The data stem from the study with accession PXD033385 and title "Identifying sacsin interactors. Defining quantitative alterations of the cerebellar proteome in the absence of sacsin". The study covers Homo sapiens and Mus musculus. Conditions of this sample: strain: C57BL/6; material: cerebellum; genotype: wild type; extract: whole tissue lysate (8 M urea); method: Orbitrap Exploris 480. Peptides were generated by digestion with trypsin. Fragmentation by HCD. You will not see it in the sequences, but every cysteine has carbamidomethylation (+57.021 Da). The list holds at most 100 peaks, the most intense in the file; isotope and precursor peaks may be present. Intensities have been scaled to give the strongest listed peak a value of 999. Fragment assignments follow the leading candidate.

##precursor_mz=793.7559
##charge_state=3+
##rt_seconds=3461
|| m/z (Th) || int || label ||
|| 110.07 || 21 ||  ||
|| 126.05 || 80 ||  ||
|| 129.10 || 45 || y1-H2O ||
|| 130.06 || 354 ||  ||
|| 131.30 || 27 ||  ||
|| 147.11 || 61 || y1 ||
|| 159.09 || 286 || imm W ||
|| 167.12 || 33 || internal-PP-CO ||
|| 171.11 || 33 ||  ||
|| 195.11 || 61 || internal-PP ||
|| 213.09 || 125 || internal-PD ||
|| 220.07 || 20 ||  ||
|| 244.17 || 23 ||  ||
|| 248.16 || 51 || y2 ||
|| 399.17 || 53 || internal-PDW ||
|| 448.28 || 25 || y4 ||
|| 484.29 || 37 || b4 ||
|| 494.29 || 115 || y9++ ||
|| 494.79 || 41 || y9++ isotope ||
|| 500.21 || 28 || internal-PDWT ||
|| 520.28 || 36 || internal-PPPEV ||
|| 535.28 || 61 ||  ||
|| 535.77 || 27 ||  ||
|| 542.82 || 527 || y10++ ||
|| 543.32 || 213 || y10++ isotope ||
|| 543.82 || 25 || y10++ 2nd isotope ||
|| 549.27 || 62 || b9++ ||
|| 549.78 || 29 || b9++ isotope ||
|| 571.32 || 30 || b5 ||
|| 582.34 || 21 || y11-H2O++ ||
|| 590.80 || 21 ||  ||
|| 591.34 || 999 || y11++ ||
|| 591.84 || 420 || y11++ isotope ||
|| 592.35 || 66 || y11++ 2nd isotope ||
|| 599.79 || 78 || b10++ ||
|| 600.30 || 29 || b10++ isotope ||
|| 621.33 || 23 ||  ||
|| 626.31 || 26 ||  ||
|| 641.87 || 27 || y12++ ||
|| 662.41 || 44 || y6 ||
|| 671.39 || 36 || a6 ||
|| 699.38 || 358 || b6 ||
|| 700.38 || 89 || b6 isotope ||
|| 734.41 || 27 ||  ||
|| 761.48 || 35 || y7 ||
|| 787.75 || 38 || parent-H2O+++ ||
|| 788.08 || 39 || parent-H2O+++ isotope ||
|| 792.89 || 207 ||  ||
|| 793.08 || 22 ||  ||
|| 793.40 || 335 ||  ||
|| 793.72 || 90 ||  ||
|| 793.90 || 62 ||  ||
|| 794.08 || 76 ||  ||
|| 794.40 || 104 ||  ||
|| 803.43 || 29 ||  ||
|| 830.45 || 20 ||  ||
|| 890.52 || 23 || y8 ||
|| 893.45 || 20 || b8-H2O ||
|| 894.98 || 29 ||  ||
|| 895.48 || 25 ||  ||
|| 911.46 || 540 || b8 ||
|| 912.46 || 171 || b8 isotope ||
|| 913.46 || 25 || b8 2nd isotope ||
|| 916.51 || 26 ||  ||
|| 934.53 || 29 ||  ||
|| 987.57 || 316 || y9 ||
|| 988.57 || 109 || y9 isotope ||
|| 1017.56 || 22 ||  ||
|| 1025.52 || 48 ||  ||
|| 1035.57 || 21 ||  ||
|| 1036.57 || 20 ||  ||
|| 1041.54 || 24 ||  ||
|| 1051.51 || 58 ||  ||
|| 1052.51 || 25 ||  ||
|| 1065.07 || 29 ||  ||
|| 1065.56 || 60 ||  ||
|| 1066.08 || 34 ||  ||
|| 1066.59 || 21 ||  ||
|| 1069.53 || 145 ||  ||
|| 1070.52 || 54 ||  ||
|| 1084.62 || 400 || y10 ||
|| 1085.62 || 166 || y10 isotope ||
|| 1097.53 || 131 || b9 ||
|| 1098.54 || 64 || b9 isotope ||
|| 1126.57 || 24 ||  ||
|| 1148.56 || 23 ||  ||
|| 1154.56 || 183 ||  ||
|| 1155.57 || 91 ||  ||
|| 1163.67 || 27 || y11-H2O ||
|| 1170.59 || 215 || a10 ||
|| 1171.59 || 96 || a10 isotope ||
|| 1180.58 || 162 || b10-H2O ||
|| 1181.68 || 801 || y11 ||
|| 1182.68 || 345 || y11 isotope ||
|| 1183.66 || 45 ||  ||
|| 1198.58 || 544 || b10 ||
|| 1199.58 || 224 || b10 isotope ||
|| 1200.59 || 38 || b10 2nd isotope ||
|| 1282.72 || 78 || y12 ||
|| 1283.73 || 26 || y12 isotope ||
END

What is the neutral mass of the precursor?
Neutral mass = 3 × (m/z − 1.00728) = 2378.246 Da.

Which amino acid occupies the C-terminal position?
Lysine, written K.

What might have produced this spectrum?
VREVSQPDWTPPPEVTLSLTK
Assignment confidence: 99%

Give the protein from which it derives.
Protein disulfide-isomerase A4 (Pdia4, P08003, Mus musculus), residues 157 to 177.

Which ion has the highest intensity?
m/z 591.34 is identified as y11++, representing the last 11 residues (PPPEVTLSLTK), charge 2+.